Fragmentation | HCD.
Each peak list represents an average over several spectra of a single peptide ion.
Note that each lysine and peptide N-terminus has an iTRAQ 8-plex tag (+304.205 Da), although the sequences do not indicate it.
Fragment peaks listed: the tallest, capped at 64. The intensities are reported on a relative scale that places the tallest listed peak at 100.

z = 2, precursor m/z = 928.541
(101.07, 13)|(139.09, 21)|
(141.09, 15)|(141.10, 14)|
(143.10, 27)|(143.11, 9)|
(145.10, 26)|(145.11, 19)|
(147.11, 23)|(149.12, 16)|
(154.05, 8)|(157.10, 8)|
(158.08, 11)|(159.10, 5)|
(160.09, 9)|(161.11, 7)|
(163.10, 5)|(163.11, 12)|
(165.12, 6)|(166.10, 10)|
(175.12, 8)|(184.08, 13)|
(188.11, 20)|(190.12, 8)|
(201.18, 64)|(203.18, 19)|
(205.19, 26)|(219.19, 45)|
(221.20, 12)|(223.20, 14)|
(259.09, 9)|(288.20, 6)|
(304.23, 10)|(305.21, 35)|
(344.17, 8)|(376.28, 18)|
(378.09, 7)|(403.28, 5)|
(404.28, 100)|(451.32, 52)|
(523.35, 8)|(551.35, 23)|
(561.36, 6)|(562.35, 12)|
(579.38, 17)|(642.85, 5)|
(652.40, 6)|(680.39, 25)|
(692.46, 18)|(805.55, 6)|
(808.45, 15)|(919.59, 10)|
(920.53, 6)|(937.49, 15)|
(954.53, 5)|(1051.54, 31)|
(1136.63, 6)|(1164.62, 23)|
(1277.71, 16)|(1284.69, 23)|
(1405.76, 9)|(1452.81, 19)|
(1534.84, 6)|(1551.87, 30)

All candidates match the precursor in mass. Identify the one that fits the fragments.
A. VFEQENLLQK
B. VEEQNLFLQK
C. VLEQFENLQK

Best fit: A
Match counts for b and y ions: 15 for A, 8 for B and 8 for C.

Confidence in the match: 99%
Assigned peaks:
ion	m/z
imm(Q)	101.07
whole tag	305.21
a1	376.28
b1	404.28
y1	451.32
a2	523.35
b2	551.35
y2-H2O	561.36
y2-NH3	562.35
y2	579.38
a3	652.40
b3	680.39
y3	692.46
y4	805.55
b4	808.45
y5	919.59
b5	937.49
b6	1051.54
a7	1136.63
b7	1164.62
b8	1277.71
b9	1405.76
y9	1452.81